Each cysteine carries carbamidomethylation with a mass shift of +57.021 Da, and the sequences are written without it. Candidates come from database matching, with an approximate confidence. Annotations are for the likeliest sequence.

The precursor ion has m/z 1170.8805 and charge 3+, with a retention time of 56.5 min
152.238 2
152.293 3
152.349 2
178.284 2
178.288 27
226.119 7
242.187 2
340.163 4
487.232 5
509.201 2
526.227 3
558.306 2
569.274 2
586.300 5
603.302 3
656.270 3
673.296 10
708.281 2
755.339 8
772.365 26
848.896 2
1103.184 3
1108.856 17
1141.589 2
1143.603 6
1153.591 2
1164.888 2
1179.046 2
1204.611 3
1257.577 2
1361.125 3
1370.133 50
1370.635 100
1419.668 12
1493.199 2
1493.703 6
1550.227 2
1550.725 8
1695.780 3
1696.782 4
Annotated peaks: y5 = 603.302, y11 = 1204.611, y16 = 1695.780, y23²⁺ = 1257.577, y25²⁺ = 1370.133, y26²⁺ = 1419.668, y27²⁺ = 1493.199, y28²⁺ = 1550.227, y30³⁺ = 1108.856, b5 = 526.227, b6 = 673.296, b7 = 772.365, y25-H2O²⁺ = 1361.125, b5-NH3 = 509.201, b6-NH3 = 656.270, b7-NH3 = 755.339, int. PQN = 340.163, int. PQNF = 487.232, int. PQNFV = 586.300, y25²⁺ isotope = 1370.635, y27²⁺ isotope = 1493.703, y28²⁺ isotope = 1550.725, y16 isotope = 1696.782
Suggested sequence: ADPQNFVPQSAWMETLGSMSEGTQTTLGAYHR
Estimated confidence: 90%
Modifications: none | Mass error: +6.2 ppm | Intensity explained: 81% | Backbone bonds with an ion: 9 of 31 | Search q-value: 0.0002 | From protein: Ubiquinone biosynthesis protein UbiU (ubiU, P45527) | Residues: 297-328 | Species: Escherichia coli | Measured neutral mass: 3509.620 Da | Stretches of unproven order: A1-D2, P3-Q4, P8-Q9, S10-L16, G17-E21, G22-L27, G28-R32

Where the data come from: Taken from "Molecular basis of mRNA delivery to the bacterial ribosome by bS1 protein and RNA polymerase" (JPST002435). The material is from Escherichia coli. Sample conditions: fraction: peptide SEC fraction 6. Enzymatic digestion was performed using trypsin. Data were collected with HCD fragmentation on Orbitrap Fusion Lumos.